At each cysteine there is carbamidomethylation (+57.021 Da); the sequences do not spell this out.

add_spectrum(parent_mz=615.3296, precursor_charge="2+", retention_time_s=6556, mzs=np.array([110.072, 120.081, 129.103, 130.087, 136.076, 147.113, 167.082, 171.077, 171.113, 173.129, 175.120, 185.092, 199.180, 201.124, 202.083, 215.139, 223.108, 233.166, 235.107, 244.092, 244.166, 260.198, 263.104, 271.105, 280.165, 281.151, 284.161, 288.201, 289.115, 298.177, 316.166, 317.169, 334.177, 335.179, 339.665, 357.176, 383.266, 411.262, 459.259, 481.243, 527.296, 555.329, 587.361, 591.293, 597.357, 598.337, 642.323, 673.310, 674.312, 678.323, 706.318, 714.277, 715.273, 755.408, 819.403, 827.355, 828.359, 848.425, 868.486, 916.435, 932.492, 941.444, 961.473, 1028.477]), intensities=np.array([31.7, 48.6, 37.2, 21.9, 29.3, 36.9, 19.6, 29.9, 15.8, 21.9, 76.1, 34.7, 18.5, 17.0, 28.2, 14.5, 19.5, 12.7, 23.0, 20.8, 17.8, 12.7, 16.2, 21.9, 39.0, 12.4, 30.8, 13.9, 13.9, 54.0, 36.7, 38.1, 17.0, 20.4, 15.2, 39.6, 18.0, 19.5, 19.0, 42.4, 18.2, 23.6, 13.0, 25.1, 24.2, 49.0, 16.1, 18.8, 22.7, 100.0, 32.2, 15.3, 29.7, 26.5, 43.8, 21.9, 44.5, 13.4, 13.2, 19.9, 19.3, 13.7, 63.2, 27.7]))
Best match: PSLILDTPAM(ox)R (medium) or PSLILDTP(ox)AMR (very low)
Localization is not certain.
From protein: Nebulette (NEBL, O76041)
Location: 761-771
Protein's organism: Homo sapiens
Peak annotations for the leading candidate: b(2)-H2O at 167.082, y(1) at 175.120, b(2) at 185.092, b(3)-H2O at 280.165, b(3) at 298.177, a(4) at 383.266, b(4) at 411.262, y(5)-CH4SO at 527.296, y(5) at 591.293, y(6)-CH4SO at 642.323, y(6) at 706.318, y(7)-CH4SO at 755.408, y(7) at 819.403, y(8)-CH4SO at 868.486, y(8) at 932.492

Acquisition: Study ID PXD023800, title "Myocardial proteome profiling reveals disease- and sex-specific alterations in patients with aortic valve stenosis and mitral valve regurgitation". Biological source: Homo sapiens. Recorded for this sample: run type: pooled QC; method: Q Exactive HF-X, label-free data-dependent acquisition, unfractionated. The digestion used trypsin. Ion dissociation was performed by HCD.